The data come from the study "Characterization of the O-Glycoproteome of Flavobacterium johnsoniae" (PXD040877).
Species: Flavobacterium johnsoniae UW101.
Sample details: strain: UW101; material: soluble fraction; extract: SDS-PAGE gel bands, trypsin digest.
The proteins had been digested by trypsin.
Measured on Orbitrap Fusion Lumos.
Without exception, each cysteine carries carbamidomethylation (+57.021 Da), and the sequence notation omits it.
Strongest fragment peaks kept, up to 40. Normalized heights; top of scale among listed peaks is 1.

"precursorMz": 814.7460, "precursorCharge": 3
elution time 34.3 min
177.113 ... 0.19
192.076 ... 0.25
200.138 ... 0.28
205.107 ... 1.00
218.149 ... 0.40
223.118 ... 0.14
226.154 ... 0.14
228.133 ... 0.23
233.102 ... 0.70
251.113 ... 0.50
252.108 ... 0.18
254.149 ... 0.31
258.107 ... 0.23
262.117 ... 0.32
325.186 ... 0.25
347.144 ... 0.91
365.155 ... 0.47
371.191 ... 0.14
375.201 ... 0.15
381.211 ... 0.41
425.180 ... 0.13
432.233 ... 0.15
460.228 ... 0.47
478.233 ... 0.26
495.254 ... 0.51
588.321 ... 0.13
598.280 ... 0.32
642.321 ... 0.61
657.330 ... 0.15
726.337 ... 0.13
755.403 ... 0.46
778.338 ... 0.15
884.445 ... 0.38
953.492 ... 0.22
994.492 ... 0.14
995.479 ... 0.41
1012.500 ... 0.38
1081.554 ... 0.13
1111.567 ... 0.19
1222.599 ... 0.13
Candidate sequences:
  [Acetyl]-AHNIKPGVATGDQVQEIFNYAK, probability 99%
PTMs: acetylation on the N-terminus; Error: -7.3 ppm; Matched intensity: 80%; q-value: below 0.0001; Protein match: Fructose-bisphosphate aldolase (Fjoh_1463, A5FJW7); Protein's organism: Flavobacterium johnsoniae; Stretches of unproven order: A1-H2, K5-Q13, A21-K22
Identified fragments:
347.144,b3-H2O
233.102,b2-H2O
642.321,y5
495.254,y4
251.113,b2
460.228,b4-H2O
365.155,b3
755.403,y6
381.211,y3
995.479,y8-NH3
218.149,y2
1012.500,y8
884.445,y7
262.117,int. FN
254.149,int. PGV
200.138,y2-H2O
478.233,b4
325.186,int. PGVA
258.107,int. QE
228.133,int. NI
1111.567,y9
252.108,int. HN
657.330,b13-H2O²⁺
375.201,int. IFN
371.191,int. QEI
226.154,int. KP
994.492,y8-H2O
223.118,a2
588.321,b5-H2O
1222.599,y10-NH3
425.180,int. FNY